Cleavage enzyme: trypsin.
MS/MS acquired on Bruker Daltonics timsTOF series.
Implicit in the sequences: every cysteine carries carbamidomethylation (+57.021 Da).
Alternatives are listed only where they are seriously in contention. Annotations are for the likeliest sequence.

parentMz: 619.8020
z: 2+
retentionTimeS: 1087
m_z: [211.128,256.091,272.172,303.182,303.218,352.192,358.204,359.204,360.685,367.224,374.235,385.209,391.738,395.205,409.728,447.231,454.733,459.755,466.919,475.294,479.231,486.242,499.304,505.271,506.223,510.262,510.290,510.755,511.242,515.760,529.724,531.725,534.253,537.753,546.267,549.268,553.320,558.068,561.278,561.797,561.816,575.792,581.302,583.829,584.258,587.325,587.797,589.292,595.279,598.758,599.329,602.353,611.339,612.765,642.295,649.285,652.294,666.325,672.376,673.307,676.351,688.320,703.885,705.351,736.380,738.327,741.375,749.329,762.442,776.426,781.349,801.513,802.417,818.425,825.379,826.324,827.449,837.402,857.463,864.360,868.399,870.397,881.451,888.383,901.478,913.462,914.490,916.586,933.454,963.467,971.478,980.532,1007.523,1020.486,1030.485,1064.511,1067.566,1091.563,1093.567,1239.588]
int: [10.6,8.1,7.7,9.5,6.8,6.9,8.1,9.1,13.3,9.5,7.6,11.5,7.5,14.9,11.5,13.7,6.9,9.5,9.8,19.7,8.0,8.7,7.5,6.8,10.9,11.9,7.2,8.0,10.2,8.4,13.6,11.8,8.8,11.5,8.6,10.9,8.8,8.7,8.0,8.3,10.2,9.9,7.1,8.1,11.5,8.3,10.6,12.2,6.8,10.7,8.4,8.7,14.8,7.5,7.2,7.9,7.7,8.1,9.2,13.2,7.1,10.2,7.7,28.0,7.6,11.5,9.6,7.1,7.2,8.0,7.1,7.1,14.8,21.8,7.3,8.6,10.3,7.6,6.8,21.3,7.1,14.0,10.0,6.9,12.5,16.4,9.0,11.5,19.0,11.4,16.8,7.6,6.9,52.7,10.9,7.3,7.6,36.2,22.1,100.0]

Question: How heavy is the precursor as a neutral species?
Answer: In daltons, 1237.589, from (m/z − 1.00728) × 2.

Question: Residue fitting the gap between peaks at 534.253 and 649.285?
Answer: The step is 115.032; aspartate (D) has residue mass 115.027 and matches it.

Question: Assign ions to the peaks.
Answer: 303.218: y_2 +RK, 475.294: y_4 +AT, 705.351: y_6 +DD, 818.425: y_7 +L, 409.728: y_7++, 933.454: y_8 +D, 1020.486: y_9 +S, 510.755: y_9++, 546.267: y_10++ +A, 534.253: b_5, 649.285: b_6 +D, 688.320: y_6-NH3, 537.753: b_10-H2O++

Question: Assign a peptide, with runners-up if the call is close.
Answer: FASDLDDATRK (very strong)

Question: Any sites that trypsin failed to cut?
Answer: 1 in total, after R10.

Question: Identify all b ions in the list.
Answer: b5 and b6.